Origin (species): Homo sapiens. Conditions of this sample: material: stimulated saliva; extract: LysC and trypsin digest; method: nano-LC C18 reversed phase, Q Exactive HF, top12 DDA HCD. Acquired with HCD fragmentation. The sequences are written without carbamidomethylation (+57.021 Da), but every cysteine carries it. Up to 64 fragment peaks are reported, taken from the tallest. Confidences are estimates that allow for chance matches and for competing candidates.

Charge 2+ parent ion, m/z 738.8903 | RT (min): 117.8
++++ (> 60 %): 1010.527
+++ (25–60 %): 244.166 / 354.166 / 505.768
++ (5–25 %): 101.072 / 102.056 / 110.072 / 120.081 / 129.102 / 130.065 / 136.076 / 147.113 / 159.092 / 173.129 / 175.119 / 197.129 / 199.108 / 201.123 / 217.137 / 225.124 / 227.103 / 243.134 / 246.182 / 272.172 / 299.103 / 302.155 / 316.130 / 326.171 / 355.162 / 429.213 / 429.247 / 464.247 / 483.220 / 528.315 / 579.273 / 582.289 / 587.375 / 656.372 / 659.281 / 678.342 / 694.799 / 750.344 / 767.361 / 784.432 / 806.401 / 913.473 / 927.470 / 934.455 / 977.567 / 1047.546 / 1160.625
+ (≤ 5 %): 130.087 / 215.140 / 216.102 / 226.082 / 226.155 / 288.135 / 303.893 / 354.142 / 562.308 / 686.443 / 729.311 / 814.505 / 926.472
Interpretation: [-17.0265]-QLELPEQQVGQPK
Estimated confidence: very strong
Modified residues: cyclisation to pyroglutamate on the N-terminus; Error: +2.7 ppm; Bonds covered: 10 of 12; Source protein: Involucrin (IVL, P07476); Position in protein: 489-501; Order taken from the database: Q1-L2, G10-Q11
Peak identities:
101.072,imm(Q)
102.056,imm(E)
129.102,y(1)-18
130.087,y(1)-17
147.113,y(1)
197.129,a(2)
199.108,int. PE-28
215.140,int. LE-28
225.124,b(2)
226.155,y(2)-18
227.103,int. PE
243.134,int. LE
244.166,y(2)
326.171,a(3)
354.166,b(3)
355.162,int. PEQ
429.247,y(4)
483.220,int. PEQQ
505.768,y(9)^2
528.315,y(5)
562.308,y(10)^2
582.289,int. PEQQV
656.372,y(6)
784.432,y(7)
913.473,y(8)
1010.527,y(9)